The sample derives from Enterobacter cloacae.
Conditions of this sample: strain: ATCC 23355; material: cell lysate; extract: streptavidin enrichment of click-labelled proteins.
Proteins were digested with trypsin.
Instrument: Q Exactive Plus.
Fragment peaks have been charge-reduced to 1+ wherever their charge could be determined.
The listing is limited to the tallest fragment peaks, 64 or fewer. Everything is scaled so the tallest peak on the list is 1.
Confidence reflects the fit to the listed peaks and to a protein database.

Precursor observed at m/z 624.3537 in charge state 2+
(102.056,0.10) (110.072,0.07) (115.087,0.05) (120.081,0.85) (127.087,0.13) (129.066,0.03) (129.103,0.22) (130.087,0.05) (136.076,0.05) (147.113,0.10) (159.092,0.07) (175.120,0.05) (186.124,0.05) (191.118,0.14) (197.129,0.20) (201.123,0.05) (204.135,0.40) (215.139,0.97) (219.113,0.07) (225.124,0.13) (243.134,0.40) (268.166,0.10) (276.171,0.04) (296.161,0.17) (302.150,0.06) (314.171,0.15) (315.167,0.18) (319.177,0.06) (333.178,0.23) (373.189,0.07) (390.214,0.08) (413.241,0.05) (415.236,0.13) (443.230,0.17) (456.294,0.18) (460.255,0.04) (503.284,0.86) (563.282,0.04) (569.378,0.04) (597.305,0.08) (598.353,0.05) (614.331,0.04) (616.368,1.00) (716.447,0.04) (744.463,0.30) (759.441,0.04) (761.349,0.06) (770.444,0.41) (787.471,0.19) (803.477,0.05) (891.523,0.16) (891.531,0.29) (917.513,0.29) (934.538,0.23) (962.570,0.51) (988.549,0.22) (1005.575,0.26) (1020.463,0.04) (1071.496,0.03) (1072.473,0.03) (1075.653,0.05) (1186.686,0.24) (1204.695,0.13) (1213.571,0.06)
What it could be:
1) ELAFK(carb)LGLEGK, 90%
Mods: carbamylation on K5
Calculated mass: 1246.6921 Da
Share of listed intensity explained: 70%
Bond coverage: 8 of 10
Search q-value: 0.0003
Neutral mass: 1246.693 Da
Residues the ladder does not order: E1-L2, G7-L8
Fragment matches: 102.056 is a1, 120.081 is Imm-F, 129.103 is y1-H2O, 130.087 is y1-NH3, 147.113 is y1, 186.124 is y2-H2O, 191.118 is internal AF-CO, 204.135 is y2, 215.139 is a2, 219.113 is internal AF, 225.124 is b2-H2O, 243.134 is b2, 296.161 is b3-H2O, 314.171 is b3, 315.167 is y3-H2O, 319.177 is internal FK(carb), 333.178 is y3, 390.214 is internal AFK(carb), 413.241 is internal LGLE, 443.230 is b4-H2O, 503.284 is y5, 598.353 is y6-H2O, 614.331 is b5-H2O, 616.368 is y6, 770.444 is y7-NH3, 787.471 is y7, 917.513 is y8-NH3, 934.538 is y8, 988.549 is y9-NH3, 1005.575 is y9